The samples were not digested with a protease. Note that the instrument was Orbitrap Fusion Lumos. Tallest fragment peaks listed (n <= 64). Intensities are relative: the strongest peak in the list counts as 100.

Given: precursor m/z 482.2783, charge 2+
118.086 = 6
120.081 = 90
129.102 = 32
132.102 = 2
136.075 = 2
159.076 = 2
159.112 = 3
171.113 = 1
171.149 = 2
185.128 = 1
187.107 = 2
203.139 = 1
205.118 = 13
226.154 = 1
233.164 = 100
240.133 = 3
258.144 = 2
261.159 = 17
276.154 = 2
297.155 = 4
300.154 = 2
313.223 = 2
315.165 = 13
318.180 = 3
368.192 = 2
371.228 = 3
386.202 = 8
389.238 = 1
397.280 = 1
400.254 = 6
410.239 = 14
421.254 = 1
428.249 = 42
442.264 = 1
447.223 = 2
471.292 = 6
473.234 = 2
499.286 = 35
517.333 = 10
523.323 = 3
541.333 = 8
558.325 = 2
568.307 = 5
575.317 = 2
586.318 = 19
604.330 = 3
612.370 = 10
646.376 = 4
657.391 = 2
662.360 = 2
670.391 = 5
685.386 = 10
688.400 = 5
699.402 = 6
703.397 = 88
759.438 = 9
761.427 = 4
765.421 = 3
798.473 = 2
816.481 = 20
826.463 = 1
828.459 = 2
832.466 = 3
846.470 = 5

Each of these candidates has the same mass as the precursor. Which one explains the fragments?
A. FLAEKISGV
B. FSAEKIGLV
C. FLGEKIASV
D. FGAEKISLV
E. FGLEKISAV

C.

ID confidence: confident, 99%
Annotated peaks:
- y1, 118.09
- imm F, 120.08
- int(AS), 159.08
- int(LG), 171.11
- int(IA), 185.13
- y2-H2O, 187.11
- y2, 205.12
- a2, 233.16
- y3-H2O, 258.14
- b2, 261.16
- y3, 276.15
- int(GEK-H2O), 297.16
- int(LGE), 300.15
- int(KIA), 313.22
- int(GEK), 315.17
- b3, 318.18
- y4-H2O, 371.23
- y4, 389.24
- int(KIAS), 400.25
- int(LGEK), 428.25
- int(EKIA), 442.26
- b4, 447.22
- y5, 517.33
- b5, 575.32
- y6, 646.38
- b6-H2O, 670.39
- y7-H2O, 685.39
- b6, 688.40
- y7, 703.40
- b7, 759.44
- y8-H2O, 798.47
- y8, 816.48
- b8-H2O, 828.46
- b8, 846.47